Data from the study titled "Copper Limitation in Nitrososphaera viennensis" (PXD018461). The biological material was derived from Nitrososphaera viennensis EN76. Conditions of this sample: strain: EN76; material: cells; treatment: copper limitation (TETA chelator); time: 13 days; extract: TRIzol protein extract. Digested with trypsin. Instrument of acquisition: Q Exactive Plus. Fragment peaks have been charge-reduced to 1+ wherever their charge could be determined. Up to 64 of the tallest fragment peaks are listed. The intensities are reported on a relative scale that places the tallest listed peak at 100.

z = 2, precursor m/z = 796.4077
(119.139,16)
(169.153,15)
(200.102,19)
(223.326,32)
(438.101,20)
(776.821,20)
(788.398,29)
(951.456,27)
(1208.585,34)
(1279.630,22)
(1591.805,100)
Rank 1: QALAEKYGLDAQER
Confidence in the match: strong, 90%
Next best: nothing close
PTMs: none; Mass error: +0.4 ppm; Cleavages seen: 5 of 13; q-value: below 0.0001; Protein: SpaA-like prealbumin fold domain-containing protein (NVIE_030270, A0A060HLB2); Residues the ladder does not order: Q1-A2, E5-K6, G8-R14
Peak annotations: 1591.805 is prec, 1208.585 is y10, 788.398 is y7, 951.456 is y8, 1279.630 is y11, 200.102 is b2